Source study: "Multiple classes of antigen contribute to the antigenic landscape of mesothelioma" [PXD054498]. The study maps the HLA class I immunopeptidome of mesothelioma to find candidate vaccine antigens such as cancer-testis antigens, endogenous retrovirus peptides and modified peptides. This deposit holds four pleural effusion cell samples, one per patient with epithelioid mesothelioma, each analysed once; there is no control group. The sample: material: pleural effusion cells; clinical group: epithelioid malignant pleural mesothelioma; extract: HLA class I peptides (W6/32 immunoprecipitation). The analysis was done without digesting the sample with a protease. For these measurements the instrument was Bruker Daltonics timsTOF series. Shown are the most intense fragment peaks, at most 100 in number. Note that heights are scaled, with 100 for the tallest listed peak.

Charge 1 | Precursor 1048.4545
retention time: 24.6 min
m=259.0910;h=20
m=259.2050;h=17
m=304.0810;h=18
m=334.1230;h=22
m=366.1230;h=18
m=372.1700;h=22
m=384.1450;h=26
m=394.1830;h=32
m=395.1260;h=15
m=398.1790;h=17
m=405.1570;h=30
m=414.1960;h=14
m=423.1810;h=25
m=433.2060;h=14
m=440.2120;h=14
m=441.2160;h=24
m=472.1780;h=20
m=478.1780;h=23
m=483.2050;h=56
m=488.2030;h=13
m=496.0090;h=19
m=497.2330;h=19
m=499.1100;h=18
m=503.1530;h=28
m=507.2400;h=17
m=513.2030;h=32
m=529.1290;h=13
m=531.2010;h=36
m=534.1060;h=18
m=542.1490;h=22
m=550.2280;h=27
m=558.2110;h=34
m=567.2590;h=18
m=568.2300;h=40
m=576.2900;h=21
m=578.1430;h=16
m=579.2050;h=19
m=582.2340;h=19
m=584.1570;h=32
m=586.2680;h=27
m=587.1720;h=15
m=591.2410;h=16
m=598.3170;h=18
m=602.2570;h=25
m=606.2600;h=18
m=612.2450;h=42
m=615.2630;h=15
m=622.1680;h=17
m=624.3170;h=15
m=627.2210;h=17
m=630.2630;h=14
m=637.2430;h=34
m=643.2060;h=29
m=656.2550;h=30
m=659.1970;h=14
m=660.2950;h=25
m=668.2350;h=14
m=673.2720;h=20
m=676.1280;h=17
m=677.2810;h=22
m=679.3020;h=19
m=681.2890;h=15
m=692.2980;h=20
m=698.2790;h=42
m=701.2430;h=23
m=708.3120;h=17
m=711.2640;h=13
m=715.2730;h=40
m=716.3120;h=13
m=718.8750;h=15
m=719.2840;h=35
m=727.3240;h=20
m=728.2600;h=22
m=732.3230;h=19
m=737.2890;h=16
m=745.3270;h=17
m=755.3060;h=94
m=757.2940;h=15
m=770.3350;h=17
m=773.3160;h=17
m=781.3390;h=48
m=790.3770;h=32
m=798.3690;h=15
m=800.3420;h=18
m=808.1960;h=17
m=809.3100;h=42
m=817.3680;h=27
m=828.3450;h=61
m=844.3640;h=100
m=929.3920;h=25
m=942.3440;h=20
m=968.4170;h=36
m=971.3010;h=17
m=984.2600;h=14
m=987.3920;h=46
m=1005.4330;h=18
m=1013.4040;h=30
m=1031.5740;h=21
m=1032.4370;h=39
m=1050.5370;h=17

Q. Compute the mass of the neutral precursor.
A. M = (m/z − 1.00728) × 1 = 1047.447 Da.

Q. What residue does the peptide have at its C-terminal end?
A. That is tryptophan (W).

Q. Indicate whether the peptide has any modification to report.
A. No, none to report.

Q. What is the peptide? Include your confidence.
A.
  EELENGTAW - highly likely

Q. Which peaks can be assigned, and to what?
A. 844.3640 -> b8, 755.3060 -> b7-H2O, 483.2050 -> b4-H2O, 531.2010 -> y5-NH3, 790.3770 -> y7, 372.1700 -> b3, 677.2810 -> y6, 259.0910 -> b2, 773.3160 -> b7, 745.3270 -> a7, 615.2630 -> b5

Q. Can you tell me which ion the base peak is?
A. The peak at m/z 844.3640 belongs to b8, i.e. the first 8 residues (EELENGTA), charge 1+.

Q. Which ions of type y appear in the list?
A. y6 and y7.